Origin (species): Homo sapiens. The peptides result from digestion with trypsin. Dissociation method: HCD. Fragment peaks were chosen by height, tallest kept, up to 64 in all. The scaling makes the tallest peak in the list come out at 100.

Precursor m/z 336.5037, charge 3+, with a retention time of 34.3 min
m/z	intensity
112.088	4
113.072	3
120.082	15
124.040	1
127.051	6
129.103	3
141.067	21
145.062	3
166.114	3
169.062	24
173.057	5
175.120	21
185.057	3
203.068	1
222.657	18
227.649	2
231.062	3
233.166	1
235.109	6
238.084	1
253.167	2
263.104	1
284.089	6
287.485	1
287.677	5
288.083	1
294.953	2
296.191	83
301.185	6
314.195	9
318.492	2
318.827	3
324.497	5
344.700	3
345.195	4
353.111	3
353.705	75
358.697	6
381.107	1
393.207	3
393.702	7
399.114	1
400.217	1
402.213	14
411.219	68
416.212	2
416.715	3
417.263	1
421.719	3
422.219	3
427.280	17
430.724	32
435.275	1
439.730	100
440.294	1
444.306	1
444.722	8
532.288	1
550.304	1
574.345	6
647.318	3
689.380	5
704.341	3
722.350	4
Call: EGDDFLRR, secure
Calculated mass: 1006.4832 Da; Precursor mass error: +6.0 ppm; Backbone bonds with an ion: 7 of 7; Measured neutral mass: 1006.489 Da; Residues the ladder does not order: none
Fragment matches:
112.088	4	Imm-R-NH3
113.072	3	none
120.082	15	Imm-F
124.040	1	none
127.051	6	none
129.103	3	none
141.067	21	none
145.062	3	internal GD-CO
166.114	3	y2++
169.062	24	b2-H2O
173.057	5	internal GD
175.120	21	y1
185.057	3	none
203.068	1	internal DD-CO
222.657	18	y3++
227.649	2	none
231.062	3	internal DD
233.166	1	none
235.109	6	internal DF-CO
238.084	1	none
253.167	2	none
263.104	1	internal DF
284.089	6	b3-H2O
287.485	1	none
287.677	5	y4-NH3++
288.083	1	internal GDD
294.953	2	none
296.191	83	y4++
301.185	6	none
314.195	9	y2-NH3
318.492	2	none
318.827	3	none
324.497	5	none
344.700	3	y5-H2O++
345.195	4	y5-NH3++
353.111	3	none
353.705	75	y5++
358.697	6	none
381.107	1	none
393.207	3	none
393.702	7	none
399.114	1	b4-H2O
400.217	1	none
402.213	14	y6-H2O++
411.219	68	y6++
416.212	2	none
416.715	3	none
417.263	1	internal FLR
421.719	3	none
422.219	3	none
427.280	17	y3-NH3
430.724	32	y7-H2O++
435.275	1	none
439.730	100	y7++
440.294	1	none
444.306	1	y3
444.722	8	none
532.288	1	internal DFLR
550.304	1	none
574.345	6	y4-NH3
647.318	3	none
689.380	5	y5-NH3
704.341	3	none
722.350	4	none